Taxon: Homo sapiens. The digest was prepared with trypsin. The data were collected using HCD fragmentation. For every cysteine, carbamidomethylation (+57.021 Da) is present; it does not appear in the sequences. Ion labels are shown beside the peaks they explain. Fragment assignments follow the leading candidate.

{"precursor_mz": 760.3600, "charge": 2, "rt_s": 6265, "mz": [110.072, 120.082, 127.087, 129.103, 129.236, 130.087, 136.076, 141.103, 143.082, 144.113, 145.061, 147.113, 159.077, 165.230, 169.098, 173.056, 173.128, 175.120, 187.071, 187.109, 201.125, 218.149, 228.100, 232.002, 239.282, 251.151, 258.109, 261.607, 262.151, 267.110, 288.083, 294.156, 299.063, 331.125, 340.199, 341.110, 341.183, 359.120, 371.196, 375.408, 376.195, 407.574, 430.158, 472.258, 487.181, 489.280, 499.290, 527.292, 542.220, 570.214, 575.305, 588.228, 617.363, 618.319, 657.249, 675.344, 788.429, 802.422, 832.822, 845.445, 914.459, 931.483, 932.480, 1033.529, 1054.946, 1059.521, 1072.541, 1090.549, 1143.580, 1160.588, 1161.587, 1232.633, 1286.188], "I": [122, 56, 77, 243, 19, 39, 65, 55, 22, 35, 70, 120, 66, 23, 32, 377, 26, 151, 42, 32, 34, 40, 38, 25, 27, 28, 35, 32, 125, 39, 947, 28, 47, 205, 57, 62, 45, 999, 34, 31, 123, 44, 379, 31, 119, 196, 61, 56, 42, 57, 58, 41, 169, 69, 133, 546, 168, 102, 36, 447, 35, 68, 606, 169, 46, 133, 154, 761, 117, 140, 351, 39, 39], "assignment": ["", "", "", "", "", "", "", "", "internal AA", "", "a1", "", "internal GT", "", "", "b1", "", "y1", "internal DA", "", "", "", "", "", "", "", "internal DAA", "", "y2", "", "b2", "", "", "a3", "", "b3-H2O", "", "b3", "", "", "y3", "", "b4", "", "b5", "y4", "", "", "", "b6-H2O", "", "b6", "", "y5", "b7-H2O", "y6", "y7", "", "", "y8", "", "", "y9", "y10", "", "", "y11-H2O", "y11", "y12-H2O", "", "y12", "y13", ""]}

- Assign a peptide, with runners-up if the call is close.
  - (carb)-EDAAGTSGLGELNSR - 90%

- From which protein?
  G patch domain-containing protein 4 (GPATCH4, Q5T3I0), residues 266 to 280.

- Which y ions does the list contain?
  y1, y2, y3, y4, y5, y6, y7, y8, y9, y10, y11, y12 and y13.